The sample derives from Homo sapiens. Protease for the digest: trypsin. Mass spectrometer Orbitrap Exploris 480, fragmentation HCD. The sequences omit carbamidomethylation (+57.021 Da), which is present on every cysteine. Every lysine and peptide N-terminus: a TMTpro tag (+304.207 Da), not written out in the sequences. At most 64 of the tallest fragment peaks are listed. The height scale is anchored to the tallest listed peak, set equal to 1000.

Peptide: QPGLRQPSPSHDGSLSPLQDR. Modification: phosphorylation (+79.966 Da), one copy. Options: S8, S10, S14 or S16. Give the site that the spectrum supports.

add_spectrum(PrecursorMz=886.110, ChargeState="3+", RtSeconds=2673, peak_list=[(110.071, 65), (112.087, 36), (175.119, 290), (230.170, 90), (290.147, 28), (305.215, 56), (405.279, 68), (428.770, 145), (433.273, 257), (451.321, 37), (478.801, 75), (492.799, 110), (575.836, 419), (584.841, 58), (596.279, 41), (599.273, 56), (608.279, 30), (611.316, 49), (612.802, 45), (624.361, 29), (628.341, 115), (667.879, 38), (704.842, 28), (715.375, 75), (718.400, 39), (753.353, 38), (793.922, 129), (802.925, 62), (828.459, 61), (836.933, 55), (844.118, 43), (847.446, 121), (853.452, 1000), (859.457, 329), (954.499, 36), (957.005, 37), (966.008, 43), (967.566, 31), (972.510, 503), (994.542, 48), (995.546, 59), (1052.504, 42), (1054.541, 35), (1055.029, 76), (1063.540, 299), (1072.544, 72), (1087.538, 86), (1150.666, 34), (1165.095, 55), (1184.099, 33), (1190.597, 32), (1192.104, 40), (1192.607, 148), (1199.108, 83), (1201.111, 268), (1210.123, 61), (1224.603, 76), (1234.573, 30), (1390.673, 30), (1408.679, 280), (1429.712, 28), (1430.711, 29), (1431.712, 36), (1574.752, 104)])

The assignment to S8 agrees with y13++ at 704.842 and y13 at 1408.679, while the assignment to S10 does not. Take y9 at 972.510, y10 at 1087.538 and y13 at 1408.679: this evidence fits S8 and not S14. y9 at 972.510, y10 at 1087.538 and y13 at 1408.679 can be explained by S8 but not by S16. site: S8 | peptide: QPGLRQPS(ph)PSHDGSLSPLQDR.

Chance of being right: 99%
Assignments:
853.452 → precursor-H3PO4+++
972.510 → y9
575.836 → b8-H3PO4++
175.119 → y1
1408.679 → y13
433.273 → b1
1192.607 → b20-H3PO4++
428.770 → b5++
793.922 → b12-H3PO4++
628.341 → y5
492.799 → b6++
1574.752 → y15-H3PO4
1087.538 → y10
1224.603 → y11
715.375 → y6
405.279 → a1
110.071 → imm(H)
828.459 → y7
305.215 → intact tag
611.316 → y5-NH3
612.802 → y11++
966.008 → b16-H3PO4++
667.879 → b10-H3PO4++
112.087 → imm(R-NH3)
954.499 → y9-H2O
1150.666 → b8-H3PO4
1184.099 → b19++
967.566 → b6-NH3
1390.673 → y13-H2O
624.361 → b9-H3PO4++
704.842 → y13++
290.147 → y2